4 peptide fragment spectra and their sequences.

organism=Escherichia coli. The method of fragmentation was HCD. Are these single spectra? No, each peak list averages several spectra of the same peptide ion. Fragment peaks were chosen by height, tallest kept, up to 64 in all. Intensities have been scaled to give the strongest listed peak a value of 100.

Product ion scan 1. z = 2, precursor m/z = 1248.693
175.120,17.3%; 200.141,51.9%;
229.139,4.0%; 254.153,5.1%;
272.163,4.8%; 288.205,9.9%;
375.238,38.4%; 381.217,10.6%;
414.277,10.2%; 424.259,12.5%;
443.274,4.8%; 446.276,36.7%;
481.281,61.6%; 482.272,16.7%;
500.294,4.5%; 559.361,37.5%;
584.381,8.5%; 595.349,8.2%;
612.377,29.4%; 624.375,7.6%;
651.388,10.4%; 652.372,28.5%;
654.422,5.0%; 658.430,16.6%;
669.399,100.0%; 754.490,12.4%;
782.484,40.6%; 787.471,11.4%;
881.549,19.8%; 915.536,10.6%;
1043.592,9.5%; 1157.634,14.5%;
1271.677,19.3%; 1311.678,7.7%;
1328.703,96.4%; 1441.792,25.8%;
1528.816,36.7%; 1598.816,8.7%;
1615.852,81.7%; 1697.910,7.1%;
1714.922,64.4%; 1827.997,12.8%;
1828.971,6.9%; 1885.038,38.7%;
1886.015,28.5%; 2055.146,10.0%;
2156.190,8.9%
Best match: [Carbamidomethyl]-AVITGLGIVSSIGNNQQEVLASLR
Confidence: confident
Calculated mass: 2495.3708 Da | Bonds covered: 20 of 23 | From protein: 3-oxoacyl-[acyl-carrier-protein] synthase 1 (fabB, P0A953) | Protein's organism: Escherichia coli
Ions assigned:
175.120	y1
200.141	a2
254.153	int(ITG-18)
272.163	int(ITG)
288.205	y2
375.238	y3
424.259	b4-18
446.276	y4
481.281	b5-18
559.361	y5
584.381	a6
612.377	b6
651.388	b7-18
658.430	y6
669.399	b7
754.490	a8
782.484	b8
787.471	y7
881.549	b9
915.536	y8
1043.592	y9
1157.634	y10
1271.677	y11
1311.678	y12-17
1328.703	y12
1441.792	y13
1528.816	y14
1598.816	y15-17
1615.852	y15
1697.910	y16-17
1714.922	y16
1827.997	y17
1828.971	y17 isotope
1885.038	y18
1886.015	y18 isotope
2055.146	y20
2156.190	y21

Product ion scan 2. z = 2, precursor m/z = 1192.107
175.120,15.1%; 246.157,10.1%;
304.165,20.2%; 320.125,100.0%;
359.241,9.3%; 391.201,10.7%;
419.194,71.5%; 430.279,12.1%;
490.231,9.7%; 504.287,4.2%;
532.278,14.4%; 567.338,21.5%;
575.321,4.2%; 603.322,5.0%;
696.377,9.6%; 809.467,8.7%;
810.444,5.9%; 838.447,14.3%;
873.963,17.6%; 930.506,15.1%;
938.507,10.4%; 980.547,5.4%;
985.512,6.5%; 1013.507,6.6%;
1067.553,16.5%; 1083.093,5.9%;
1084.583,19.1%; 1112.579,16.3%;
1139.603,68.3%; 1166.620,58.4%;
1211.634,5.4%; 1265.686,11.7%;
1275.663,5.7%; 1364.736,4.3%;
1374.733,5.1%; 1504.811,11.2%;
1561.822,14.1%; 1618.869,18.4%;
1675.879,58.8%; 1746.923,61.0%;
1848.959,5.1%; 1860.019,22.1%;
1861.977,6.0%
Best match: DGFVIAGGGGM[Carbamidomethyl]VVVEELEHALAR
Confidence: confident
Calculated mass: 2382.2002 Da | Bonds covered: 15 of 22 | From protein: 3-oxoacyl-[acyl-carrier-protein] synthase 1 (fabB, P0A953) | Protein's organism: Escherichia coli
Ions assigned:
175.120	y1
246.157	y2
304.165	int(GFV)
320.125	b3
359.241	y3
391.201	a4
419.194	b4
430.279	y4
504.287	a5
532.278	b5
567.338	y5
575.321	a6
603.322	b6
696.377	y6
809.467	y7
938.507	y8
1067.553	y9
1166.620	y10
1265.686	y11

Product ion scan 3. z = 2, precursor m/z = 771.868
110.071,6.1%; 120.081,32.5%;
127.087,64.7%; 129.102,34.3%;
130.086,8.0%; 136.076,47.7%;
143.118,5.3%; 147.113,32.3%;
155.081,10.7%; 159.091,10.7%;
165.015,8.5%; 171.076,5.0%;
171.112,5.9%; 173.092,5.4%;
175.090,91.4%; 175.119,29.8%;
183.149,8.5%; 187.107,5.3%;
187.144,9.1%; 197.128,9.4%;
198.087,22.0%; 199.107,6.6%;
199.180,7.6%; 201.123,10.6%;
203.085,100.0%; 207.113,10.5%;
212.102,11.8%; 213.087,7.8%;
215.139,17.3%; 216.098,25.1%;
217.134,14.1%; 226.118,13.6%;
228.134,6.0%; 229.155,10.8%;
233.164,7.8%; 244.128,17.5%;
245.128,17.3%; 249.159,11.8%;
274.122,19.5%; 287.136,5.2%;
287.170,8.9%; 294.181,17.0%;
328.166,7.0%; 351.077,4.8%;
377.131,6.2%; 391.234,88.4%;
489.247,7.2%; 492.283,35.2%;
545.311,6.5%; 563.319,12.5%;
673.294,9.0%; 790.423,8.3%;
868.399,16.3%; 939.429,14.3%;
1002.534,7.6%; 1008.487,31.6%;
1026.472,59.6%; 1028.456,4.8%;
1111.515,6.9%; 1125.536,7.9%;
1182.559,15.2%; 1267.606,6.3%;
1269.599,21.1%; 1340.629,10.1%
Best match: AMASGV[Dioxidation]SAC[Carbamidomethyl]LATPFK
Confidence: confident
Calculated mass: 1541.7218 Da | Bonds covered: 7 of 14 | From protein: 3-oxoacyl-[acyl-carrier-protein] synthase 1 (fabB, P0A953) | Protein's organism: Escherichia coli
Ions assigned:
120.081	Imm-F
129.102	y1-18
130.086	y1-17
147.113	y1
155.081	int(AT-18)
171.112	int(TP-28)
173.092	int(AT)
175.090	a2
198.087	int(ASG-18)
199.107	int(TP)
203.085	b2
216.098	int(ASG)
217.134	int(PF-28)
245.128	int(PF)
274.122	b3
294.181	y2
391.234	y3
489.247	y9-17(2+)
492.283	y4
545.311	y5-18
563.319	y5
1269.599	y12

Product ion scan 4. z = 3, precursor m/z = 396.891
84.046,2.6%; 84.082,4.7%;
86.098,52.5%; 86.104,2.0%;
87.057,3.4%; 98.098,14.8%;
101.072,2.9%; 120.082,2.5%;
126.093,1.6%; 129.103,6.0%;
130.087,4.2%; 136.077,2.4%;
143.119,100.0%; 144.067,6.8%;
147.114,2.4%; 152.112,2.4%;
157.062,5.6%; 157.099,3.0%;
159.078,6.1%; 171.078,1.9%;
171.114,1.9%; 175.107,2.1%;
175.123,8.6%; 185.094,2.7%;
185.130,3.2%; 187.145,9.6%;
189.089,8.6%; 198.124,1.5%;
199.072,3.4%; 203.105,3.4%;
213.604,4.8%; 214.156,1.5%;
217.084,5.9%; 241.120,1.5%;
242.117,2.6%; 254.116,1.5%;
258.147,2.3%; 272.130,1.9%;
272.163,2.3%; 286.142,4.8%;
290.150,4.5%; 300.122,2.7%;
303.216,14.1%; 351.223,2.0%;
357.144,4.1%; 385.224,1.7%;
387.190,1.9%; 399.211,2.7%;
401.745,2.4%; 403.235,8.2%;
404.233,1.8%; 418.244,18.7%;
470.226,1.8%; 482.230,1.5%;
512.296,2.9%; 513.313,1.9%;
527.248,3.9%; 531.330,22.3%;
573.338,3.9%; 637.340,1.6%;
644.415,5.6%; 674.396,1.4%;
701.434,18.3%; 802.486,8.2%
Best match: [Carbamidomethyl]-LDTTGLIDRK
Confidence: fairly confident
Calculated mass: 1187.6510 Da | Bonds covered: 9 of 9 | From protein: 3-oxoacyl-[acyl-carrier-protein] synthase 1 (fabB, P0A953) | Protein's organism: Escherichia coli
Ions assigned:
84.082	Imm-K-17
86.098	Imm-L/I
129.103	y1-18
130.087	y1-17
143.119	a1
147.114	y1
152.112	y2(2+)
159.078	int(TG)
171.114	b1
175.107	int(TT-28)
185.094	int(TT-18)
189.089	int(DT-28)
199.072	int(DT-18)
203.105	int(TT)
217.084	int(DT)
258.147	a2
272.163	int(TGL)
286.142	b2
303.216	y2
351.223	y6(2+)
385.224	int(IDR)
387.190	b3
401.745	y7(2+)
418.244	y3
470.226	b4-18
513.313	y4-18
527.248	b5-18
531.330	y4
644.415	y5
701.434	y6
802.486	y7